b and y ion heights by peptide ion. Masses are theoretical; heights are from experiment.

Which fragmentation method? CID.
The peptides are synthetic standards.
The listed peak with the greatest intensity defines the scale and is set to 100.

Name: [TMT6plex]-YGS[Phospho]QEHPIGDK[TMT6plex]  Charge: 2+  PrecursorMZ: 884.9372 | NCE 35
1. 376.276		79 <y1>
2. 393.234		5 <b1>
3. 450.255		6 <b2>
4. 491.303		4 <y2>
5. 506.210		2 <b6++>
6. 548.324		23 <y3>
7. 576.814		2 <y8++>
8. 611.279		3 <b8++>
9. 617.253		3 <b3>
10. 639.789		7 <b9++>
11. 660.313		2 <y9++>
12. 661.408		7 <y4>
13. 688.824		1 <y10++>
14. 697.303		19 <b10++>
15. 745.312		11 <b4>
16. 758.461		100 <y5>
17. 874.355		14 <b5>
18. 895.520		20 <y6>
19. 1011.413		38 <b6>
20. 1024.562		7 <y7>
21. 1108.466		2 <b7>
22. 1152.621		15 <y8>
23. 1221.550		13 <b8>
24. 1278.572		6 <b9>
25. 1319.619		2 <y9>
26. 1376.641		4 <y10>
27. 1393.599		40 <b10>

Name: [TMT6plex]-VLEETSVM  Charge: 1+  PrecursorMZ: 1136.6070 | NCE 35
1. 329.239		5 <b1>
2. 442.323		15 <b2>
3. 571.365		42 <b3>
4. 700.408		53 <b4>
5. 801.456		54 <b5>
6. 888.488		100 <b6>
7. 987.556		86 <b7>

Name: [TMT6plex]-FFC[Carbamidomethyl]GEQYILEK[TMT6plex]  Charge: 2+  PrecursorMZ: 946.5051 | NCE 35
1. 376.276		72 <y1>
2. 377.239		46 <b1>
3. 505.318		50 <y2>
4. 524.307		35 <b2>
5. 618.402		95 <y3>
6. 684.338		34 <b3>
7. 731.486		53 <y4>
8. 741.359		18 <b4>
9. 758.389		1 <y10++>
10. 870.402		73 <b5>
11. 894.550		51 <y5>
12. 998.460		61 <b6>
13. 1022.608		43 <y6>
14. 1151.651		14 <y7>
15. 1161.524		82 <b7>
16. 1208.672		58 <y8>
17. 1274.608		84 <b8>
18. 1368.703		53 <y9>
19. 1387.692		51 <b9>
20. 1515.771		71 <y10>
21. 1516.734		100 <b10>

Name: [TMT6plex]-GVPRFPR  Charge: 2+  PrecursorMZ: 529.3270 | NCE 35
1. 175.119		35 <y1>
2. 272.172		49 <y2>
3. 287.192		26 <b1>
4. 288.174		5 <y4++>
5. 320.211		58 <b4++>
6. 336.701		7 <y5++>
7. 386.260		100 <b2>
8. 393.745		32 <b5++>
9. 419.240		37 <y3>
10. 442.271		51 <b6++>
11. 483.313		35 <b3>
12. 575.341		7 <y4>
13. 639.414		32 <b4>
14. 672.394		75 <y5>
15. 771.462		11 <y6>
16. 786.482		23 <b5>
17. 883.535		35 <b6>

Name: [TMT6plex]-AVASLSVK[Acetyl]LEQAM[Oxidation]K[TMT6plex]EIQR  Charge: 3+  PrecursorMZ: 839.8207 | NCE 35
1. 273.156		7 <y4++>
2. 301.207		26 <b1>
3. 303.178		7 <y2>
4. 400.276		27 <b2>
5. 416.262		24 <y3>
6. 451.785		13 <y5++>
7. 471.313		21 <b3>
8. 514.321		16 <b8++>
9. 525.302		9 <y6++>
10. 545.304		14 <y4>
11. 558.345		18 <b4>
12. 560.821		6 <y7++>
13. 570.863		11 <b9++>
14. 624.850		29 <y8++>
15. 635.384		8 <b10++>
16. 671.429		28 <b5>
17. 689.372		12 <y9++>
18. 699.414		5 <b11++>
19. 734.932		22 <b12++>
20. 745.914		17 <y10++>
21. 758.461		35 <b6>
22. 808.450		40 <b13++>
23. 830.966		16 <y11++>
24. 857.529		23 <b7>
25. 880.501		10 <y12++>
26. 902.562		13 <y5>
27. 924.017		12 <y13++>
28. 980.559		13 <y14++>
29. 987.079		18 <b14++>
30. 1024.075		27 <y15++>
31. 1027.635		100 <b8>
32. 1049.598		9 <y6>
33. 1051.600		38 <b15++>
34. 1059.593		41 <y16++>
35. 1108.142		30 <b16++>
36. 1109.127		42 <y17++>
37. 1120.635		8 <y7>
38. 1140.719		44 <b9>
39. 1172.172		35 <b17++>
40. 1248.693		7 <y8>
41. 1269.762		27 <b10>
42. 1377.736		12 <y9>
43. 1397.820		6 <b11>
44. 1468.857		7 <b12>
45. 1490.820		4 <y10>
46. 1615.893		1 <b13>
47. 1660.925		2 <y11>

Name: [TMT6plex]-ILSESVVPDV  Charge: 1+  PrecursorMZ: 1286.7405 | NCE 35
1. 456.338		1 <b2>
2. 543.370		2 <b3>
3. 672.413		6 <b4>
4. 759.445		10 <b5>
5. 858.513		28 <b6>
6. 957.582		100 <b7>
7. 1169.661		13 <b9>

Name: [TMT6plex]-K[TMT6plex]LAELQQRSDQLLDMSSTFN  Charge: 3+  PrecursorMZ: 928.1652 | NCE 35
1. 280.129		3 <y2>
2. 381.177		1 <y3>
3. 450.800		4 <b4++>
4. 468.209		3 <y4>
5. 507.342		1 <b5++>
6. 555.241		4 <y5>
7. 571.371		9 <b6++>
8. 587.428		4 <b1>
9. 686.281		4 <y6>
10. 713.451		9 <b8++>
11. 756.967		4 <b9++>
12. 757.351		6 <y13++>
13. 771.549		1 <b3>
14. 801.308		12 <y7>
15. 814.480		55 <b10++>
16. 821.380		3 <y14++>
17. 878.510		65 <b11++>
18. 885.410		4 <y15++>
19. 900.592		19 <b4>
20. 914.392		4 <y8>
21. 935.052		15 <b12++>
22. 991.594		92 <b13++>
23. 1013.676		3 <b5>
24. 1027.476		3 <y9>
25. 1041.992		3 <y18++>
26. 1049.107		100 <b14++>
27. 1098.534		3 <y19++>
28. 1114.627		68 <b15++>
29. 1141.734		3 <b6>
30. 1155.535		4 <y10>
31. 1158.143		45 <b16++>
32. 1201.659		21 <b17++>
33. 1252.183		28 <b18++>
34. 1269.793		5 <b7>
35. 1270.562		1 <y11>
36. 1325.717		8 <b19++>
37. 1357.594		3 <y12>
38. 1513.695		1 <y13>

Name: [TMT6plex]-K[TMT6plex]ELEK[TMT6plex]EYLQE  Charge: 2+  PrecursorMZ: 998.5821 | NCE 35
1. 587.428		9 <b1>
2. 658.431		13 <b5++>
3. 716.471		11 <b2>
4. 722.953		64 <b6++>
5. 804.484		48 <b7++>
6. 829.555		5 <b3>
7. 861.026		70 <b8++>
8. 925.056		100 <b9++>
9. 958.597		20 <b4>
10. 1038.567		16 <y6>
11. 1167.609		4 <y7>
12. 1280.694		8 <y8>
13. 1315.855		2 <b5>
14. 1409.736		6 <y9>
15. 1444.898		2 <b6>
16. 1607.961		1 <b7>
17. 1721.045		2 <b8>

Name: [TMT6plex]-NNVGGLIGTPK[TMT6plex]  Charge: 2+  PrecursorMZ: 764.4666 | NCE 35
1. 344.213		9 <b1>
2. 376.276		11 <y1>
3. 457.797		2 <y7++>
4. 458.256		28 <b2>
5. 473.328		100 <y2>
6. 557.324		30 <b3>
7. 574.376		8 <y3>
8. 614.346		15 <b4>
9. 631.398		52 <y4>
10. 671.367		21 <b5>
11. 744.482		26 <y5>
12. 784.451		47 <b6>
13. 857.566		6 <y6>
14. 897.536		48 <b7>
15. 914.587		9 <y7>
16. 954.557		19 <b8>
17. 971.609		43 <y8>
18. 1055.605		44 <b9>
19. 1070.677		8 <y9>
20. 1184.720		6 <y10>

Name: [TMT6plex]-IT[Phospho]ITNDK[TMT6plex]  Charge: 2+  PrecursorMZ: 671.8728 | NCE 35
1. 343.254		18 <b1>
2. 376.276		68 <y1>
3. 491.303		11 <y2>
4. 500.749		2 <y6++>
5. 524.268		21 <b2>
6. 605.346		18 <y3>
7. 637.352		13 <b3>
8. 706.393		59 <y4>
9. 738.400		3 <b4>
10. 819.477		100 <y5>
11. 852.443		5 <b5>
12. 967.470		38 <b6>
13. 1000.491		4 <y6>

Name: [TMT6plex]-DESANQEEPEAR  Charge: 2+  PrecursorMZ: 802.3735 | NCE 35
1. 246.156		16 <y2>
2. 345.197		26 <b1>
3. 375.199		3 <y3>
4. 472.251		75 <y4>
5. 474.240		19 <b2>
6. 486.723		4 <y8++>
7. 522.241		2 <y9++>
8. 561.272		19 <b3>
9. 565.757		5 <y10++>
10. 601.294		39 <y5>
11. 630.279		4 <y11++>
12. 632.309		26 <b4>
13. 730.337		16 <y6>
14. 746.352		22 <b5>
15. 858.395		6 <y7>
16. 874.410		22 <b6>
17. 972.438		13 <y8>
18. 1003.453		53 <b7>
19. 1043.475		12 <y9>
20. 1130.507		28 <y10>
21. 1132.496		100 <b8>
22. 1229.548		2 <b9>
23. 1259.550		27 <y11>
24. 1358.591		34 <b10>
25. 1429.628		16 <b11>

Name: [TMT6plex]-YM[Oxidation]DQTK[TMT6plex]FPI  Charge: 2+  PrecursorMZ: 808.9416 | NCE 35
1. 393.234		13 <b1>
2. 621.334		33 <b6++>
3. 655.296		33 <b3>
4. 694.868		100 <b7++>
5. 743.394		7 <b8++>
6. 962.587		33 <y6>

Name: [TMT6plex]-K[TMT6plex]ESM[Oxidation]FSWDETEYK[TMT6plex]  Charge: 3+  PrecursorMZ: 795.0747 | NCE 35
1. 358.739		15 <b2++>
2. 376.276		62 <y1>
3. 475.773		23 <b4++>
4. 539.339		54 <y2>
5. 549.307		8 <b5++>
6. 592.823		15 <b6++>
7. 668.382		31 <y3>
8. 685.863		15 <b7++>
9. 716.471		15 <b2>
10. 717.343		31 <y9++>
11. 743.376		100 <b8++>
12. 769.429		38 <y4>
13. 807.897		15 <b9++>
14. 858.421		15 <b10++>
15. 898.472		46 <y5>
16. 922.943		46 <b11++>
17. 1004.474		15 <b12++>
18. 1013.499		31 <y6>
19. 1199.578		8 <y7>
20. 1433.679		23 <y9>